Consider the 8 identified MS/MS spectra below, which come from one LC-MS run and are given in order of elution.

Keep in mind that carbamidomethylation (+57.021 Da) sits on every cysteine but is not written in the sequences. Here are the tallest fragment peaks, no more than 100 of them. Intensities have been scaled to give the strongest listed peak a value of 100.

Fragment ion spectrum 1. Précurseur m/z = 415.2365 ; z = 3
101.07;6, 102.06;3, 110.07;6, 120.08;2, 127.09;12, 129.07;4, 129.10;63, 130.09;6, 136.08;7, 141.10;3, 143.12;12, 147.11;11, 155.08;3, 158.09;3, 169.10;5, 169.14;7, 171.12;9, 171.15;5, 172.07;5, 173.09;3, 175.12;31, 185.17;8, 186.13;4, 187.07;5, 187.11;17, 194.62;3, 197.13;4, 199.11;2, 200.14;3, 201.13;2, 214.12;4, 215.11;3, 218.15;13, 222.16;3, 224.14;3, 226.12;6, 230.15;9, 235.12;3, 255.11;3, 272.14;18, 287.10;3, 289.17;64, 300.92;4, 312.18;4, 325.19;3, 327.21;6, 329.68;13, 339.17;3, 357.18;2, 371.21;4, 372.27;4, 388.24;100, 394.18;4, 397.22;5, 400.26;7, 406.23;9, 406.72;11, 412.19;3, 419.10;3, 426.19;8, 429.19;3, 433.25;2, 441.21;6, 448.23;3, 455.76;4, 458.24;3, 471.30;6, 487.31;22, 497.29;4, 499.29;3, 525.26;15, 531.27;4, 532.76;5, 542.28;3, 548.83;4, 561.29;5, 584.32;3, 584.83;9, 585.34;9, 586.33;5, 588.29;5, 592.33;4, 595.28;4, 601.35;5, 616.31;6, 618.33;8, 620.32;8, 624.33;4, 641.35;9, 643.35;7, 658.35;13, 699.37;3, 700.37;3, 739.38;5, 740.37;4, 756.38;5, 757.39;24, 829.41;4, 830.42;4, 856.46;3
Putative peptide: TKGIADGNVVNR (prob. 95%)
Peak identities: 388.24 is y3 | 289.17 is y2 | 175.12 is y1 | 757.39 is b8 | 487.31 is y4 | 272.14 is y2-NH3 | 143.12 is int. GI-CO | 171.12 is int. GI | 230.15 is b2 | 641.35 is y6-NH3 | 400.26 is b4 | 643.35 is b7 | 471.30 is b5 | 172.07 is int. GN | 586.33 is b6 | 756.38 is y7-NH3 | 601.35 is y5 | 187.07 is int. AD | 739.38 is b8-H2O | 214.12 is int. NV | 740.37 is b8-NH3 | 371.21 is y3-NH3 | 372.27 is a4 | 186.13 is int. KG | 194.62 is y3++ | 584.32 is y5-NH3 | 856.46 is b9 | 158.09 is y1-NH3 | 287.10 is int. DGN | 357.18 is int. GIAD

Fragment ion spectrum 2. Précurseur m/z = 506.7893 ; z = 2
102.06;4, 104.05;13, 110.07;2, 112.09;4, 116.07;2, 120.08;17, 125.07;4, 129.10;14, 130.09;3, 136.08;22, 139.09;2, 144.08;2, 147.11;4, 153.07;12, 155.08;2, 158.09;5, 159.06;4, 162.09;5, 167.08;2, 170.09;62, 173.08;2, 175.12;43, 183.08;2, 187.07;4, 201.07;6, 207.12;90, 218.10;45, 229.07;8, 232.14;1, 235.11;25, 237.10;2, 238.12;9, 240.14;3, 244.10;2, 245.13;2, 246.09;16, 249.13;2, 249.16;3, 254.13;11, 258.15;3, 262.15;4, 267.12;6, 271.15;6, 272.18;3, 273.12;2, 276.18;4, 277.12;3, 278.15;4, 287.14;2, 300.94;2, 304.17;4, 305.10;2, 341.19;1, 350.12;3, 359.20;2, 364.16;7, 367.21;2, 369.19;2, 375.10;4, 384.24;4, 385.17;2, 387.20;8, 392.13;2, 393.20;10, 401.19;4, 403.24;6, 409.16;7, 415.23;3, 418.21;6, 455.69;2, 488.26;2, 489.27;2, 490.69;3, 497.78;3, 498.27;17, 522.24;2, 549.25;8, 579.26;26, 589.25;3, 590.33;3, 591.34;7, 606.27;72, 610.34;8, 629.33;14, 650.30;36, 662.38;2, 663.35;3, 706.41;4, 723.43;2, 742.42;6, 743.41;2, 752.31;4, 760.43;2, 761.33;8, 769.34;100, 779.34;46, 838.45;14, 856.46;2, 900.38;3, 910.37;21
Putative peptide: NRIPELDR (prob. 90%)
Peak identities: 175.12 is y1 | 498.27 is parent-NH3++ | 629.33 is y5 | 838.45 is b7 | 254.13 is b2-NH3 | 610.34 is b5 | 742.42 is y6 | 271.15 is b2 | 403.24 is y3 | 158.09 is y1-NH3 | 384.24 is b3 | 112.09 is Imm-R-NH3 | 102.06 is Imm-E | 497.78 is parent-H2O++ | 723.43 is b6 | 367.21 is b3-NH3 | 273.12 is y2-NH3 | 232.14 is b4-H2O++
Likely co-fragmented peptide: NMYGMNER/2 at m/z 507.72, with 246.09 is b2 | 304.17 is y2 | 409.16 is b3 | 418.21 is y3 | 549.25 is y4 | 606.27 is y5 | 769.34 is y6 | 900.38 is y7

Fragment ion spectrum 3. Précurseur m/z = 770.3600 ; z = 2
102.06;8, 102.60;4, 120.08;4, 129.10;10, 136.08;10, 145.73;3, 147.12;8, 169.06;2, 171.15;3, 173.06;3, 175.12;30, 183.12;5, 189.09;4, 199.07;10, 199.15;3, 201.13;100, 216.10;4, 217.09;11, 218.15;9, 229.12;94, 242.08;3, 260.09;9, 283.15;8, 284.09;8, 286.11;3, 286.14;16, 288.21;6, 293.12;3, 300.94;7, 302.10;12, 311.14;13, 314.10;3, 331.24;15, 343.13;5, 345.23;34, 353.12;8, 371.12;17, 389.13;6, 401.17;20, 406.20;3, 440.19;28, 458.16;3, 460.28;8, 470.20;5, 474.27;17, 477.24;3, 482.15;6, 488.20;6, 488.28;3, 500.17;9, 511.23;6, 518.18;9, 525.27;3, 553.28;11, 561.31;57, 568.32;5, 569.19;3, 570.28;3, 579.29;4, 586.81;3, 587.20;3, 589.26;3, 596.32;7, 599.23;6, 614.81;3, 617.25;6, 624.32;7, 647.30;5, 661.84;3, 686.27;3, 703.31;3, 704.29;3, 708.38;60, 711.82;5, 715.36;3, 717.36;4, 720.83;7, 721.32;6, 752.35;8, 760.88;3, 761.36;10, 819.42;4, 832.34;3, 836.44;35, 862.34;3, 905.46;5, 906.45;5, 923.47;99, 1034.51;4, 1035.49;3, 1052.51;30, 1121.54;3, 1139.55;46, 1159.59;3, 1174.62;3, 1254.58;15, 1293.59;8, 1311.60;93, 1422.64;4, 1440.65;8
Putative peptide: VEGDSESQFSEGIR (prob. 99%)
Peak identities: 201.13 is a2 | 923.47 is y8 | 229.12 is b2 | 1311.60 is y12 | 708.38 is y6 | 561.31 is y5 | 1139.55 is y10 | 836.44 is y7 | 345.23 is y3 | 1052.51 is y9 | 175.12 is y1 | 401.17 is b4 | 474.27 is y4 | 286.14 is b3 | 1254.58 is y11 | 302.10 is int. EGD | 217.09 is int. SE | 761.36 is parent-H2O++ | 199.07 is int. SE-H2O | 260.09 is int. GDS | 284.09 is int. EGD-H2O | 1440.65 is y13 | 102.06 is Imm-E | 1293.59 is y12-H2O | 720.83 is y13++ | 389.13 is int. EGDS | 488.20 is b5 | 288.21 is y2 | 599.23 is b6-H2O | 617.25 is b6 | 906.45 is y8-NH3 | 711.82 is y13-H2O++ | 470.20 is b5-H2O | 905.46 is y8-H2O | 647.30 is y12-H2O++ | 819.42 is y7-NH3 | 1034.51 is y9-H2O | 120.08 is Imm-F | 216.10 is int. SQ | 1422.64 is y13-H2O | 189.09 is int. SE-CO | 1121.54 is y10-H2O | 832.34 is b8 | 570.28 is y10++ | 1035.49 is y9-NH3 | 173.06 is int. GD | 242.08 is int. GDS-H2O | 686.27 is b7-H2O | 589.26 is a6

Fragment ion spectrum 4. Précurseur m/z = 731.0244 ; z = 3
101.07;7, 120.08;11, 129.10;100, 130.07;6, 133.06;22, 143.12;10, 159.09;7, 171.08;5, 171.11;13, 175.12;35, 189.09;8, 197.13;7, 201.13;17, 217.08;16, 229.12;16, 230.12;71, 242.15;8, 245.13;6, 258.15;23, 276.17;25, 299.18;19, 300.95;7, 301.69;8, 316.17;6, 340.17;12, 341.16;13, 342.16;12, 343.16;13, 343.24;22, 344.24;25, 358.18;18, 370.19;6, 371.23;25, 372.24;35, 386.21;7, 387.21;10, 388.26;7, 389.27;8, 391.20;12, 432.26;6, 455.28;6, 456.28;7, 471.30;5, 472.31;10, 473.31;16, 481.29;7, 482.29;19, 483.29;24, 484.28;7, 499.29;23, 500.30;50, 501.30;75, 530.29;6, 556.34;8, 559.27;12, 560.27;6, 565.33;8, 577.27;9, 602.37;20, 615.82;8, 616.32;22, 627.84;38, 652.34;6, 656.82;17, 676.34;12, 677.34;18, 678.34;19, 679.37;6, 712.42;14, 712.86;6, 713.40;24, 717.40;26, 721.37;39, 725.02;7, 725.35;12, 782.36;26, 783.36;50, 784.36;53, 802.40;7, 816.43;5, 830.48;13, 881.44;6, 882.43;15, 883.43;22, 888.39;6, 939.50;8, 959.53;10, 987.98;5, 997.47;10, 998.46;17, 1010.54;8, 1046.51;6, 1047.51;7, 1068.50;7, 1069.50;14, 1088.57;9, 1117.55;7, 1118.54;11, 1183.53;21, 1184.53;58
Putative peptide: TDENKNWSQEEIDGIKER (prob. 90%)
Peak identities: 175.12 is y1 | 717.40 is y6 | 602.37 is y5 | 217.08 is b2 | 830.48 is y7 | 725.35 is parent-NH3+++ | 959.53 is y8 | 1088.57 is y9 | 301.69 is y5++ | 189.09 is a2 | 101.07 is Imm-Q | 802.40 is y13++ | 725.02 is parent-H2O+++ | 159.09 is Imm-W | 888.39 is b7 | 432.26 is y3 | 652.34 is y11++ | 987.98 is y16++

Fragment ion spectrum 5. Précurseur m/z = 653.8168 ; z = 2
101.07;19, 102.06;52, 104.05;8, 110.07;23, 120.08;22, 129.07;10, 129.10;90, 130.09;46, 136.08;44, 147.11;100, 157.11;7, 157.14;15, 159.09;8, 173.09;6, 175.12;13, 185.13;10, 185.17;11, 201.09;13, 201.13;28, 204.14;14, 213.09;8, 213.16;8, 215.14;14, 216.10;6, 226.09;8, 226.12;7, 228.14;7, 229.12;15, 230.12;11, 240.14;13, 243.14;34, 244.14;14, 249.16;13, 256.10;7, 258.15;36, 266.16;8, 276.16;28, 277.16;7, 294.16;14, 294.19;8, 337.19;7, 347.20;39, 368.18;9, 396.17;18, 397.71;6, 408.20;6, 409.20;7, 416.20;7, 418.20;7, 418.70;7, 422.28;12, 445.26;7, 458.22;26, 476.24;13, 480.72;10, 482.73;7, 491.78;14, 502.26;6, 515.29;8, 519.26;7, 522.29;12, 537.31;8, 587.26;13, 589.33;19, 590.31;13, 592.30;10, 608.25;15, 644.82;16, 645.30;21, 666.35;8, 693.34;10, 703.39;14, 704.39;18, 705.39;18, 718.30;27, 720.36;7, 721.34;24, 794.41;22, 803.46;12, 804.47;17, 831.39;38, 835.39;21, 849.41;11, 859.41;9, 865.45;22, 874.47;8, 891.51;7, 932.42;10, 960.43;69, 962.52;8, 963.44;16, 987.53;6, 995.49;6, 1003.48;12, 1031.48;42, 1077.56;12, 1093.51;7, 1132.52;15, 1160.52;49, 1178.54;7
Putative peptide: RWDEMLEAEK (prob. 99%)
Peak identities: 147.11 is y1 | 129.10 is y1-H2O | 960.43 is b7 | 102.06 is Imm-E | 1160.52 is b9 | 130.09 is y1-NH3 | 1031.48 is b8 | 347.20 is y3 | 831.39 is b6 | 258.15 is y2-H2O | 276.16 is y2 | 718.30 is b5 | 458.22 is b3 | 645.30 is parent-NH3++ | 589.33 is y5 | 644.82 is parent-H2O++ | 1132.52 is y9-H2O | 476.24 is y4 | 587.26 is b4 | 1003.48 is a8 | 849.41 is y7 | 480.72 is b7++ | 159.09 is Imm-W | 104.05 is Imm-M | 482.73 is y8++ | 416.20 is b6++

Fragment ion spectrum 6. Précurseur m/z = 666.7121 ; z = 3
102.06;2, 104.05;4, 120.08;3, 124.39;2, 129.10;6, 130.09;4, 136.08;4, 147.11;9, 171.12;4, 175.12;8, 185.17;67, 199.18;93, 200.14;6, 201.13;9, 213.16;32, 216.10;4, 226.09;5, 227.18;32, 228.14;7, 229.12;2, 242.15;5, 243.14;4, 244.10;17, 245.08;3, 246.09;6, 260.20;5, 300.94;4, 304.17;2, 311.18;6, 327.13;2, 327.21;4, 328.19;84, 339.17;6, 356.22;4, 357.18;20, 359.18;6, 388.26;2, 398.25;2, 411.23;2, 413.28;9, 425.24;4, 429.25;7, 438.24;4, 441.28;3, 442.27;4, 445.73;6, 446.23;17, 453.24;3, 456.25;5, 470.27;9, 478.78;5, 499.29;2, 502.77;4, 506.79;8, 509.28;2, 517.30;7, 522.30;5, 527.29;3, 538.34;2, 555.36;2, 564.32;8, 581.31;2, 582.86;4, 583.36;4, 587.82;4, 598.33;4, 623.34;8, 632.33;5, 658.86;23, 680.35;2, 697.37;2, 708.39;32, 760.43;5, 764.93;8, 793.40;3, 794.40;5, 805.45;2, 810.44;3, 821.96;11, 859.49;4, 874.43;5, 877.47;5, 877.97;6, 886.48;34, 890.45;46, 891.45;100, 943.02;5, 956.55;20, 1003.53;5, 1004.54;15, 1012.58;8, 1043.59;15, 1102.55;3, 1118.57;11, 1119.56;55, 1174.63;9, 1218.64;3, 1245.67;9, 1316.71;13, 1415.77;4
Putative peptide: LIENIVAAMSPVKDEQIK (prob. 99%)
Peak identities: 199.18 is a2 | 886.48 is y16++ | 708.39 is y13++ | 227.18 is b2 | 658.86 is y12++ | 956.55 is y8 | 357.18 is int. IEN | 1043.59 is y9 | 1316.71 is y12 | 821.96 is y15++ | 470.27 is b4 | 1174.63 is y10 | 147.11 is y1 | 1245.67 is y11 | 623.34 is y11++ | 764.93 is y14++ | 517.30 is y4 | 339.17 is int. IEN-H2O | 877.97 is y16-NH3++ | 129.10 is y1-H2O | 260.20 is y2 | 478.78 is y8++ | 522.30 is y9++ | 760.43 is y6 | 456.25 is int. ENIV | 943.02 is y17++ | 632.33 is y5 | 877.47 is y16-H2O++ | 242.15 is int. VAA | 1415.77 is y13 | 130.09 is y1-NH3 | 356.22 is b3 | 327.21 is int. NIV | 587.82 is y10++ | 583.36 is b5 | 859.49 is y7 | 104.05 is Imm-M | 442.27 is a4 | 453.24 is b4-NH3 | 388.26 is y3 | 499.29 is y4-H2O | 398.25 is int. NIVA | 102.06 is Imm-E | 697.37 is int. PVKDEQ | 555.36 is a5
Likely co-fragmented peptide: LVDLPNDFLER/2 at m/z 665.86, with 175.12 is y1 | 213.16 is b2 | 304.17 is y2 | 328.19 is b3 | 441.28 is b4 | 564.32 is y4 | 793.40 is y6 | 890.45 is y7 | 1003.53 is y8 | 1118.57 is y9

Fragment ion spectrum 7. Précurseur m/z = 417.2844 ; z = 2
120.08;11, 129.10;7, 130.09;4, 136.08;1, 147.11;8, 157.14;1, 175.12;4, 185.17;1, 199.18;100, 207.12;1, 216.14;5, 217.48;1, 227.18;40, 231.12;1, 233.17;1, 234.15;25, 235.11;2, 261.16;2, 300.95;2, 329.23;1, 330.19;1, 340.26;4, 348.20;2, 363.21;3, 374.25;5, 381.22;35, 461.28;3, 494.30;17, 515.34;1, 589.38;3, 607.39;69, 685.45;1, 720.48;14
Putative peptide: LILLFSK (prob. 98%)
Peak identities: 199.18 is a2 | 607.39 is y5 | 227.18 is b2 | 381.22 is y3 | 234.15 is y2 | 494.30 is y4 | 720.48 is y6 | 120.08 is Imm-F | 147.11 is y1 | 129.10 is y1-H2O | 374.25 is int. LLF | 216.14 is y2-H2O | 340.26 is b3 | 130.09 is y1-NH3 | 461.28 is int. LLFS | 589.38 is y5-H2O | 363.21 is y3-H2O | 348.20 is int. LFS | 235.11 is int. FS | 261.16 is int. LF | 207.12 is int. FS-CO | 233.17 is int. LF-CO | 330.19 is int. LFS-H2O

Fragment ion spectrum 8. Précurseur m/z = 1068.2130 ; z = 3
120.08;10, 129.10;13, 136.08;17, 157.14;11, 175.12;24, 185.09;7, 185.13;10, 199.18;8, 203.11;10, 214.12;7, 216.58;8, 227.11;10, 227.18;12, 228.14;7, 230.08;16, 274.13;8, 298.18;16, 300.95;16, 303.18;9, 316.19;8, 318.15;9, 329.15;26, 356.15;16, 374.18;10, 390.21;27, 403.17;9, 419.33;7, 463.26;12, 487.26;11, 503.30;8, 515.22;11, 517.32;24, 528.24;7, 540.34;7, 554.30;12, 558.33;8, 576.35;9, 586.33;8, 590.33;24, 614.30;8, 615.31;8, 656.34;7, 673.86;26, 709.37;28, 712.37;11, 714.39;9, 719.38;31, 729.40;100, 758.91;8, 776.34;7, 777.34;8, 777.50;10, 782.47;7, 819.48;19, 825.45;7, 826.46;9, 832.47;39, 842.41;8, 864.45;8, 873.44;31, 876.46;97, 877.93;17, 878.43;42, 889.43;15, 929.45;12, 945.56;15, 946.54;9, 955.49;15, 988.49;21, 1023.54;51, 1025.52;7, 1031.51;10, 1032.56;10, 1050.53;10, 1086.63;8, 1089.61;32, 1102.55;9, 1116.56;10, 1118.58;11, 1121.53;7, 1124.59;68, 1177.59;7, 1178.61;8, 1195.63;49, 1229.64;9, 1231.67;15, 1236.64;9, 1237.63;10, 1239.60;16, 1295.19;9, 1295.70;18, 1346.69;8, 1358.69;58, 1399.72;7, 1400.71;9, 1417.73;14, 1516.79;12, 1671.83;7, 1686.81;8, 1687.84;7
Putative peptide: TTLFLKDPSDIDAVNDVYATFFPDSAIAR (prob. 99%)
Peak identities: 729.40 is y7 | 876.46 is y8 | 1124.59 is y10 | 1358.69 is y12 | 1023.54 is y9 | 1195.63 is y11 | 873.44 is b16++ | 709.37 is b13++ | 673.86 is b12++ | 329.15 is int. VND | 175.12 is y1 | 517.32 is y5 | 819.48 is b7 | 136.08 is Imm-Y | 230.08 is int. ND | 298.18 is b3-H2O | 1231.67 is b11 | 1417.73 is b13 | 463.26 is b4 | 1516.79 is b14 | 157.14 is int. AI-CO | 1118.58 is b10 | 712.37 is y7-NH3 | 185.13 is int. AI | 1031.51 is b19-NH3++ | 1237.63 is b22++ | 120.08 is Imm-F | 203.11 is b2 | 1400.71 is b13-NH3 | 576.35 is b5 | 1346.69 is b12 | 615.31 is y6-NH3 | 558.33 is b5-H2O | 758.91 is b14++ | 1686.81 is y15 | 1178.61 is y11-NH3 | 864.45 is b16-H2O++ | 316.19 is b3 | 528.24 is int. PSDID | 185.09 is b2-H2O | 214.12 is int. VN | 1399.72 is b13-H2O

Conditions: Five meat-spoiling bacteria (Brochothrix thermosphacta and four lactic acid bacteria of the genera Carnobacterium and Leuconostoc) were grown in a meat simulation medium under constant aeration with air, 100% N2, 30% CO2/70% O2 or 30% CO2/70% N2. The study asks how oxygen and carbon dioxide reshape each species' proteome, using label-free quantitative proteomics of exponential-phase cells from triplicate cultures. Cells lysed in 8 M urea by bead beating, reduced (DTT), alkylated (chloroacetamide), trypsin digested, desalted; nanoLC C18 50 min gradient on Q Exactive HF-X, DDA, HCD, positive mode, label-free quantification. Conditions of this sample: material: bacterial cells; medium: meat simulation medium; time: exponential growth phase. Peptides were produced with trypsin as the protease. Spectra were recorded on Q Exactive HF-X using HCD fragmentation.